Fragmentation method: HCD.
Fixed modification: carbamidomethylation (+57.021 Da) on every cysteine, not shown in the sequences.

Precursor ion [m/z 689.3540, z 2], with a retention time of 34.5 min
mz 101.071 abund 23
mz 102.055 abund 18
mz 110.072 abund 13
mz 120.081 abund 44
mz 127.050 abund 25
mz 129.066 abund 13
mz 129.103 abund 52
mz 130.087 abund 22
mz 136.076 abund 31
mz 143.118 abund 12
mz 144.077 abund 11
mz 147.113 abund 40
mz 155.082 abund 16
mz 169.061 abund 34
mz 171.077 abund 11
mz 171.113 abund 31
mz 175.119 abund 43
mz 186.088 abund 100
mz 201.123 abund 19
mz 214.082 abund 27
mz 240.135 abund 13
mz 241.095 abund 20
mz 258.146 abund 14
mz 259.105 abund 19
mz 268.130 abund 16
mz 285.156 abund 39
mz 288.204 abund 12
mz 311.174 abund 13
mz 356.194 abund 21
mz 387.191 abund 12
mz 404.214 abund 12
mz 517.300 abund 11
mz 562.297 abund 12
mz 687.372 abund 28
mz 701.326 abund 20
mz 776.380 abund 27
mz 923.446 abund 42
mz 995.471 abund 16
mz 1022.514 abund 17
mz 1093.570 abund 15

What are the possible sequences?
{"GQVAVFGSDLQEK": "99%"}

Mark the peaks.
147.113: y1+; 404.214: y3+; 517.300: y4+; 776.380: y7+; 923.446: y8+; 1022.514: y9+; 186.088: b2+; 285.156: b3+; 356.194: b4+; 129.103: y1-H2O+; 130.087: y1-NH3+; 258.146: y2-H2O+; 387.191: y3-NH3+; 169.061: b2-NH3+; 268.130: b3-NH3+; 143.118: internal VA-CO; 171.113: internal VA; 101.071: Imm-Q; 102.055: Imm-E; 120.081: Imm-F

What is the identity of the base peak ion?
The peak at m/z 186.088 is b2+: the first 2 residues (GQ), charge 1+.